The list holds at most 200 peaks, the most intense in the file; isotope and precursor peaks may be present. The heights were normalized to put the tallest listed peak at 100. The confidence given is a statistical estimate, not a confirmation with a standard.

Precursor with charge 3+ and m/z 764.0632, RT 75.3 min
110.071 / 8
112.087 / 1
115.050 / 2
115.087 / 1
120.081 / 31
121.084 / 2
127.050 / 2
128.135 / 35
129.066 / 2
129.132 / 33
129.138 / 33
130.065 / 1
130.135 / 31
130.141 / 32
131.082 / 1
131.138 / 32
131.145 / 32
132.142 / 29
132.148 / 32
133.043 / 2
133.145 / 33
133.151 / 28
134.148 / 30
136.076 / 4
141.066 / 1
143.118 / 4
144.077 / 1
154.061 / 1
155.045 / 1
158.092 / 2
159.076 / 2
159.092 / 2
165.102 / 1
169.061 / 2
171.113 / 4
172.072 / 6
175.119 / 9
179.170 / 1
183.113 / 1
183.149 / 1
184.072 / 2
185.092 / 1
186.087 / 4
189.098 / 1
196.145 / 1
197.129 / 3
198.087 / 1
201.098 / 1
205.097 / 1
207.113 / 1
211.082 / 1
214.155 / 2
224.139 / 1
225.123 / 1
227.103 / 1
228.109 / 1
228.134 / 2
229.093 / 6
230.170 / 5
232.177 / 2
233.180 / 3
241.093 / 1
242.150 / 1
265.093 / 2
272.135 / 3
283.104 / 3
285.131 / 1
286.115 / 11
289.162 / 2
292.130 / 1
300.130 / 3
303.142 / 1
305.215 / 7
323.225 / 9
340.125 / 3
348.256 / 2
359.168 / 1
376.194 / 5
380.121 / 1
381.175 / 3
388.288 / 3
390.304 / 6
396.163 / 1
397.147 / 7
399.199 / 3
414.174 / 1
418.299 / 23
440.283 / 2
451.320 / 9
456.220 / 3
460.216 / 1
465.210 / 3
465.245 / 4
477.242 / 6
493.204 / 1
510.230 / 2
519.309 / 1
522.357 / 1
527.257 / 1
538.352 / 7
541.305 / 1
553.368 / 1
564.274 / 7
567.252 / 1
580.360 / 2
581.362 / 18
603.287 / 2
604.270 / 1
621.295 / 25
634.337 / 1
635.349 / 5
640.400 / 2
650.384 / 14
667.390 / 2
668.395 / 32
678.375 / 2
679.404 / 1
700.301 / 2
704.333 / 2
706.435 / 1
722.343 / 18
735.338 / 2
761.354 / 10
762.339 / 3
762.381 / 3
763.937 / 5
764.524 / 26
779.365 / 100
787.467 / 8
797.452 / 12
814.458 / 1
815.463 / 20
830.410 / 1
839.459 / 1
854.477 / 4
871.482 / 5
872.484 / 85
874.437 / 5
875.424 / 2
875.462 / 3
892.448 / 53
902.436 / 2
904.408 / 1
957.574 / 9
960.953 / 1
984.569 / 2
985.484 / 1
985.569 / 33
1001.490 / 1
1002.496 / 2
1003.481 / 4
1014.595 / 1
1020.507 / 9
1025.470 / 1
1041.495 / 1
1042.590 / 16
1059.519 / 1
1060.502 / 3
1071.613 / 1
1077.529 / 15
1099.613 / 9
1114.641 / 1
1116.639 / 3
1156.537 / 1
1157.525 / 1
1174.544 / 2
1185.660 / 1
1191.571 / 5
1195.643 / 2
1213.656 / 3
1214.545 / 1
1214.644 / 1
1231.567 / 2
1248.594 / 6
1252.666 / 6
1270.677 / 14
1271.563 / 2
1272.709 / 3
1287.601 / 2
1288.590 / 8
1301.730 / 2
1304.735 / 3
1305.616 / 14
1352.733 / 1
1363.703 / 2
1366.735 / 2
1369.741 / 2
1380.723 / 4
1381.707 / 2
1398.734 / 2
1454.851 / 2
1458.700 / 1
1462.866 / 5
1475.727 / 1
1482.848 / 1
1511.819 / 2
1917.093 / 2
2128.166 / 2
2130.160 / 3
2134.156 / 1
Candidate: [TMTpro]-IYSFGLGGNGQLGTGSTSNR (confidence 99%)
Modifications: a TMTpro tag on the N-terminus | Precursor error: +0.2 ppm | Matched intensity: 82% | Backbone bonds with an ion: 19 of 19 | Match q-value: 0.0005 | Observed mass: 2289.168 Da | Order not fixed by the main ion series: none
Annotated peaks: 779.365 is y8, 872.484 is b5, 892.448 is y9, 128.135 is reporter, 129.138 is reporter, 985.569 is b6, 129.132 is reporter, 133.145 is reporter, 132.148 is reporter, 131.145 is reporter, 668.395 is b3, 130.141 is reporter, 131.138 is reporter, 130.135 is reporter, 120.081 is immonium F, 134.148 is reporter, 132.142 is reporter, 133.151 is reporter, 621.295 is y6, 418.299 is b1, 815.463 is b4, 581.362 is b2, 722.343 is y7, 1042.590 is b7, 1077.529 is y11, 650.384 is b3-H2O, 1270.677 is b10, 1305.616 is y14, 797.452 is b4-H2O, 286.115 is int(GGNG), 761.354 is y8-H2O, 1020.507 is y10, 1099.613 is b8, 957.574 is a6, 175.119 is y1, 1288.590 is y14-NH3, 787.467 is a4, 305.215 is tag ion, 564.274 is y5, 229.093 is int(GGN), 1252.666 is b10-H2O, 477.242 is y4, 172.072 is int(GN), 1248.594 is y13, 390.304 is a1, 376.194 is y3, 1191.571 is y12, 874.437 is y9-H2O, 854.477 is b5-H2O, 1380.723 is b11-H2O, 143.118 is int(GL-CO), 186.087 is int(GQ), 136.076 is immonium Y, 171.113 is int(GL), 1003.481 is y10-NH3, 762.339 is y8-NH3, 272.135 is y2-NH3, 300.130 is int(NGQ), 1213.656 is b9, 1060.502 is y11-NH3, 289.162 is y2, 1231.567 is y13-NH3, 1511.819 is b12, 115.050 is int(GG), 1287.601 is y14-H2O, 1398.734 is b11, 214.155 is int(QL-CO), 640.400 is a3, 228.134 is int(GLG), 1195.643 is b9-H2O, 1174.544 is y12-NH3, 158.092 is y1-NH3, 603.287 is y6-H2O, 1381.707 is b11-NH3, 704.333 is y7-H2O, 159.076 is int(GT), 1002.496 is y10-H2O, 875.424 is y9-NH3, 121.084 is immonium F iso1, 604.270 is y6-NH3, 205.097 is int(FG), 1014.595 is a7, 1059.519 is y11-H2O, 242.150 is int(QL), 553.368 is a2, 359.168 is y3-NH3, 292.130 is int(SFG), 1185.660 is a9, 1071.613 is a8, 460.216 is y4-NH3, 141.066 is int(GT-H2O), 1458.700 is y16-NH3, 1475.727 is y16, 144.077 is int(GN-CO), 131.082 is int(GT-CO), 112.087 is immonium R-NH3

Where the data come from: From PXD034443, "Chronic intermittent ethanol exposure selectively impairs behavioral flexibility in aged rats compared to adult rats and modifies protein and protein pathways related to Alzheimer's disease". The sample was prepared from Rattus norvegicus. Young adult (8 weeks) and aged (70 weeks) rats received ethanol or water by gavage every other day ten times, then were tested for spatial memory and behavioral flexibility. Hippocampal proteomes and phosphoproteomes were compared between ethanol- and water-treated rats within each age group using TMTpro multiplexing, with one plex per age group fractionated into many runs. Sample conditions: material: hippocampus; time: aged (70 weeks old at start); tmt mix: ethanol gavage and water gavage rats; fraction: 5. Proteins were proteolysed with trypsin. Instrument | Q Exactive HF.